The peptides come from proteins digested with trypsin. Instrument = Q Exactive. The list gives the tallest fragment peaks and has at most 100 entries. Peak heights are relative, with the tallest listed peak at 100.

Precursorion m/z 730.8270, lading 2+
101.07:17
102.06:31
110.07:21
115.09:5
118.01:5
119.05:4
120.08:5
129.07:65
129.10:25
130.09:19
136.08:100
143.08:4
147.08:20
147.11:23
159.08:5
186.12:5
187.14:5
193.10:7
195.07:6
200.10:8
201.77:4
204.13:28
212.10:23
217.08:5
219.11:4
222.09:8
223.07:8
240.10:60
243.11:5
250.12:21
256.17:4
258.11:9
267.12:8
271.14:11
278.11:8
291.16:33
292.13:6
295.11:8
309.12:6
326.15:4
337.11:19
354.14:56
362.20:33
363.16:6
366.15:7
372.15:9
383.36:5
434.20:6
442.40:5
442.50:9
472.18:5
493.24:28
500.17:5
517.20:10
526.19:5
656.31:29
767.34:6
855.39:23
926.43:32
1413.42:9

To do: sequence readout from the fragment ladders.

The precursor has m/z 730.8270 and charge 2+, which gives a neutral mass of 1459.639 Da.

y ladder, read from the C-terminal end, beginning with water plus a proton (19.018):
y1 147.11: +128.09 = K
y2 204.13: +57.02 = G
y3 291.16: +87.03 = S
y4 362.20: +71.04 = A
y5 493.24: +131.04 = M
y6 656.31: +163.07 = Y
y8 855.39: +199.08 = tentatively A + Q, order unknown
y9 926.43: +71.04 = A
MH+ exceeds the last y ion by 534.22, corresponding to an unassigned stretch

b series, read from the N-terminus, starting from a proton (1.007):
b2 258.11: +257.10 = tentatively A + W, or C(+57.02) + P, or E + Q, order unknown
b3 372.15: +114.04 = N

Joining the ladders at b 372.15 and y 926.43: 163.07 = Y

These singly charged ions give only part of the sequence: [gap 257.10]NYA[gap 199.08]YMASGK.

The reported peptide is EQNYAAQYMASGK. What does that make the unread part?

Gap 257.10 -> EQ (257.101)
Gap 199.08 -> AQ (199.096)
Peptide mass: 1459.640 Da (calculated).

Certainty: firm, 99%
Matched peaks: 101.07 = immonium Q | 102.06 = a1 | 115.09 = int(AA-CO) | 129.10 = y1-H2O | 130.09 = y1-NH3 | 136.08 = immonium Y | 143.08 = int(AA) | 147.11 = y1 | 159.08 = int(AS) | 186.12 = y2-H2O | 200.10 = int(AQ) | 204.13 = y2 | 240.10 = b2-H2O | 243.11 = int(QN) | 250.12 = int(NY-CO) | 258.11 = b2 | 267.12 = int(YM-CO) | 271.14 = int(AAQ) | 278.11 = int(NY) | 291.16 = y3 | 292.13 = int(QY) | 295.11 = int(YM) | 354.14 = b3-H2O | 362.20 = y4 | 363.16 = int(AQY) | 366.15 = int(YMA) | 372.15 = b3 | 434.20 = int(YAAQ) | 493.24 = y5 | 517.20 = b4-H2O | 656.31 = y6 | 767.34 = y7-NH3 | 855.39 = y8 | 926.43 = y9